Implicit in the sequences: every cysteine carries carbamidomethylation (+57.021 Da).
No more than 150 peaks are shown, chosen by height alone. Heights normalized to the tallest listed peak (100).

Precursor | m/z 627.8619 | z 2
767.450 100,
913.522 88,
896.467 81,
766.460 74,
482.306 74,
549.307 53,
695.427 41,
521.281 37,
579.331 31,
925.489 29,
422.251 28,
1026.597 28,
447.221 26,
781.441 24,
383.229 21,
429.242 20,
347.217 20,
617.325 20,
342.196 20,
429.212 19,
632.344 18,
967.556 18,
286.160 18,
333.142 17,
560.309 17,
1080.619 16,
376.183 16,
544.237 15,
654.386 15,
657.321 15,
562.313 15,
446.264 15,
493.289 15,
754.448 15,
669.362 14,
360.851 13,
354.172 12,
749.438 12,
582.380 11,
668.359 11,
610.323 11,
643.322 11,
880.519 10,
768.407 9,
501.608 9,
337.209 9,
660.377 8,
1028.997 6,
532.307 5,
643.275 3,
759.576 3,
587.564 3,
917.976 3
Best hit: LDLFANVVHVK
Certainty: 99%
Chemical formula: C59H95N15O15
Backbone bonds with an ion: 5 of 10
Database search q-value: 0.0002
Protein: Isocitrate dehydrogenase [NAD] subunit, mitochondrial (Idh3b, Q91VA7)
Residues: 135-145
Measured neutral mass: 1253.709 Da
Assigned peaks:
mz,ion
342.196,b3
376.183,int DLF
447.221,int DLFA
482.306,y4
560.309,b5
562.313,y10-H2O(2+)
657.321,b6-NH3
695.427,y6
749.438,y7-NH3
766.460,y7
913.522,y8
1026.597,y9

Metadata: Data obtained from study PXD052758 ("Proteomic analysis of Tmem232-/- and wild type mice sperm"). In terms of species, the sample is from Mus musculus. Recorded for this sample: material: sperm from caudal epididymis; time: 8 weeks old; multiplexed genotypes: Tmem232 knockout and wild type. Cleavage enzyme: trypsin. The instrument in this experiment was timsTOF Pro. The software merged each recognised isotope cluster into one peak at charge 1.